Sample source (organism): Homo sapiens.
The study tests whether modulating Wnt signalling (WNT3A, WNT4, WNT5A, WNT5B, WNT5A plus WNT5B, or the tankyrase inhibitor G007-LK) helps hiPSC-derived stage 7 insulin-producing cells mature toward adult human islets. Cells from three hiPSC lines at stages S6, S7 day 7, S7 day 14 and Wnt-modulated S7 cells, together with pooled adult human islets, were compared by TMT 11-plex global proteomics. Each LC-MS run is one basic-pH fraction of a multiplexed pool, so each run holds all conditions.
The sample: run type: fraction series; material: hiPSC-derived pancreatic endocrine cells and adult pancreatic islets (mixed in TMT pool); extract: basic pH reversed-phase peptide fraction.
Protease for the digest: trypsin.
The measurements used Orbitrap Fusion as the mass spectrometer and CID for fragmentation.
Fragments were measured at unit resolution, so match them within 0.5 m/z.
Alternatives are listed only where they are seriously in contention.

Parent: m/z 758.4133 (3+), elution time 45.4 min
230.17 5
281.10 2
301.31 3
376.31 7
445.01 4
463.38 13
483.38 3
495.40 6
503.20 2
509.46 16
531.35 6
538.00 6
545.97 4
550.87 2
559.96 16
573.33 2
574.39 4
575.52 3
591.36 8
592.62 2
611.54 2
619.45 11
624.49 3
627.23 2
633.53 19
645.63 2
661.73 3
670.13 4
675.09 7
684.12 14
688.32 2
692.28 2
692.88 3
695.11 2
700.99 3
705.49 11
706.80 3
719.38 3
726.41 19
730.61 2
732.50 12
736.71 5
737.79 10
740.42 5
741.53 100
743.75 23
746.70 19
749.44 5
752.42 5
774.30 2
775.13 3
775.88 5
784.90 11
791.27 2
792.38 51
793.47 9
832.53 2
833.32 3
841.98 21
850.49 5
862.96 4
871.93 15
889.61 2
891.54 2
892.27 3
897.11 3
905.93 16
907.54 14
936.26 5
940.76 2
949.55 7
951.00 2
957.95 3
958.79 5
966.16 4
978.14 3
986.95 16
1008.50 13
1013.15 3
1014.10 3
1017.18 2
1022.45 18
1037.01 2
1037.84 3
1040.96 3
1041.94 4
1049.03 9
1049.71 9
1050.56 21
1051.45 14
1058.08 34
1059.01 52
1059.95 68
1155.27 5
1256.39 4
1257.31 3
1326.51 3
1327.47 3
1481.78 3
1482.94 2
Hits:
1) [+229.1629]-ATEK[+229.1629]ETFTDSNQSK[+229.1629], probability 99%
Modifications: a TMT 6/10/11-plex tag on the N-terminus, a TMT 6/10/11-plex tag on K4 and a TMT 6/10/11-plex tag on K14
Chemical formula: C89[13C]12H164N21[15N]3O34
Theoretical neutral mass: 2272.2155 Da
Error: +1.1 ppm
Matched intensity: 45%
Bond coverage: 11 of 13
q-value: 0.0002
Protein: Tyrosine-protein phosphatase non-receptor type 13 (PTPN13, Q12923)
Protein positions: 1290-1303
Species: Homo sapiens
Fragment ions: b9²⁺ (741.53), y5 (792.38), b11²⁺ (841.98), b7²⁺ (633.53), b5²⁺ (509.46), b6²⁺ (559.96), y13²⁺ (986.95), b12²⁺ (905.93), y11²⁺ (871.93), y6 (907.54), b8²⁺ (684.12), y7 (1008.50), y2 (463.38), b9-H2O²⁺ (732.50), y4 (705.49), b10²⁺ (784.90), y5 isotope (793.47), y3 (591.36), b13²⁺ (949.55), y1 (376.31), b3 (531.35), y3-NH3 (574.39), b9 (1481.78), b1 (301.31), y6-H2O (889.61), b9 isotope (1482.94)